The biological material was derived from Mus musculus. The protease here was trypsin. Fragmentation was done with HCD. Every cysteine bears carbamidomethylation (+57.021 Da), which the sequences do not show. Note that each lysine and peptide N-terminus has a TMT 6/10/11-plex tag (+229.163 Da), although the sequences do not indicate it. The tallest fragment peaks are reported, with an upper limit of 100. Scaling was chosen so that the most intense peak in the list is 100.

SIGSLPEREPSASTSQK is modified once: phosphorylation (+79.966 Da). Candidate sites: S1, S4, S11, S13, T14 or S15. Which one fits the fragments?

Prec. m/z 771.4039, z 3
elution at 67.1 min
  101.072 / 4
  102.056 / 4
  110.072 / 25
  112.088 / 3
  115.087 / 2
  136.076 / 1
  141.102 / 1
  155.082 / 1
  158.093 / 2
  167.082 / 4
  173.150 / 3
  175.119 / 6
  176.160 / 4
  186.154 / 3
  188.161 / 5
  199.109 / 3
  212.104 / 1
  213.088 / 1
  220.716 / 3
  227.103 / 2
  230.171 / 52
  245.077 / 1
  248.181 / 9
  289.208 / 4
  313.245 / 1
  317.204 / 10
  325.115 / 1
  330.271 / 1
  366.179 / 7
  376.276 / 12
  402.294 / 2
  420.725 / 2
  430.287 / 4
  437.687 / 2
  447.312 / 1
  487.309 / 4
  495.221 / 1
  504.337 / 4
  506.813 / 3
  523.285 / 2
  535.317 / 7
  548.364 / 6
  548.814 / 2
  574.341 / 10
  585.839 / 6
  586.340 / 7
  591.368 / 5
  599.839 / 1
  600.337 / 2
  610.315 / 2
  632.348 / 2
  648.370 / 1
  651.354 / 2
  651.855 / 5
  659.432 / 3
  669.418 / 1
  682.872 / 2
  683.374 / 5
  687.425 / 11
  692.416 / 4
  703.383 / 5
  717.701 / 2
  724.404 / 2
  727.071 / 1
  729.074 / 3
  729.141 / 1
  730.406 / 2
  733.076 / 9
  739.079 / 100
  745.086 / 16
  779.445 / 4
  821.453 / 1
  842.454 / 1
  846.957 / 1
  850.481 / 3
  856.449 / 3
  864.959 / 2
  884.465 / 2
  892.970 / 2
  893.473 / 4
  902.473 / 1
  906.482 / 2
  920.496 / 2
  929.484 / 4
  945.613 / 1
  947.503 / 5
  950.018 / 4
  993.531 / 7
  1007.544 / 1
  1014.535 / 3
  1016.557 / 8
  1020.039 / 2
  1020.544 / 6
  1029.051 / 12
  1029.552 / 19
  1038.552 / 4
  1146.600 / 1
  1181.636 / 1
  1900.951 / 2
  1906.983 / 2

Position of the modification: S11. Written out: SIGSLPEREPS(ph)ASTSQK. The ion evidence from y5 at 779.445 and y6 at 850.481 matches a modified S11 and not a modification on S13. ion(s): y4 at 692.416, y5 at 779.445 and y6 at 850.481 | fits: S11 | does not fit: T14. ion(s): y3 at 591.368, y4 at 692.416 and y5 at 779.445 | fits: S11 | does not fit: S15.

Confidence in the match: near certain, 99%
Fragment annotation: 101.072 immonium Q; 102.056 immonium E; 112.088 immonium R-NH3; 230.171 tag ion; 289.208 a1; 317.204 b1; 376.276 y1; 402.294 a2; 430.287 b2; 487.309 b3; 504.337 y2; 535.317 b8++; 574.341 b4; 591.368 y3; 599.839 b9++; 648.370 b10++; 651.354 y10-H3PO4++; 659.432 a5; 669.418 b5-H2O; 682.872 b11-H3PO4++; 687.425 b5; 692.416 y4; 779.445 y5; 850.481 y6; 892.970 y15-H3PO4++; 1016.557 y8-H3PO4; 1181.636 b9-NH3